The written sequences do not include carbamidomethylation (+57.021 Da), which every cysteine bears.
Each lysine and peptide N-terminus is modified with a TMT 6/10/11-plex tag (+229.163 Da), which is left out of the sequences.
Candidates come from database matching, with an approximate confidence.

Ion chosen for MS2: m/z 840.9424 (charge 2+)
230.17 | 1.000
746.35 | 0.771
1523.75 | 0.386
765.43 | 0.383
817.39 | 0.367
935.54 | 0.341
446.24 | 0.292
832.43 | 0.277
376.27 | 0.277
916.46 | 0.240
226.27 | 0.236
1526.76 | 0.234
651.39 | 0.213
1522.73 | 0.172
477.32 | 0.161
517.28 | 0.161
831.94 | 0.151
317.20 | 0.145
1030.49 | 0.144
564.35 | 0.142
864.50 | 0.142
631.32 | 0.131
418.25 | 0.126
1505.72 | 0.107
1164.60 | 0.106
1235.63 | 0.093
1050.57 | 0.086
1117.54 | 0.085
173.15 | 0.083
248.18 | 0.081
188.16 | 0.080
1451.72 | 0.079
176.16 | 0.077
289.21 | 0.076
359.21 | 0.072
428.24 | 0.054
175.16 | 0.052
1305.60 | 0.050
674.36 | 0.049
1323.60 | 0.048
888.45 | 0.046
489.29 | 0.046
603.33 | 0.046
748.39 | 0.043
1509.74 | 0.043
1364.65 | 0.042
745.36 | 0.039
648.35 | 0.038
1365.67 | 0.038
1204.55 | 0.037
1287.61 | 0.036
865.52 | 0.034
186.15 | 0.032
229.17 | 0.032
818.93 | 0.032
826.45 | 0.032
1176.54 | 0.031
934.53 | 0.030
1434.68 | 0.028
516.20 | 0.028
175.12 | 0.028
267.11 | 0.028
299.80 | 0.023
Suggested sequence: SEANDAVNSSTK [0.99]
Error: -1.7 ppm | Observed mass: 1679.870 Da | Order not shown by the fragments: none
Matched peaks: 230.17 [whole tag]; 746.35 [b5]; 765.43 [y5]; 817.39 [b6]; 935.54 [y7]; 446.24 [b2]; 832.43 [prec-NH3²⁺]; 376.27 [y1]; 916.46 [b7]; 651.39 [y4]; 477.32 [y2]; 517.28 [b3]; 831.94 [prec-H2O²⁺]; 317.20 [b1]; 1030.49 [b8]; 564.35 [y3]; 864.50 [y6]; 631.32 [b4]; 418.25 [a2]; 1164.60 [y9]; 1235.63 [y10]; 1050.57 [y8]; 1117.54 [b9]; 289.21 [a1]; 428.24 [b2-H2O]; 1305.60 [b11]; 489.29 [a3]; 603.33 [a4]; 748.39 [y5-NH3]; 1204.55 [b10]; 1287.61 [b11-H2O]

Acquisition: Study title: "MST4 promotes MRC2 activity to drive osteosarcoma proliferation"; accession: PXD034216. This sample is of Homo sapiens origin. Proteins were proteolysed with trypsin. The instrument in this experiment was Orbitrap Fusion; ions were fragmented by HCD.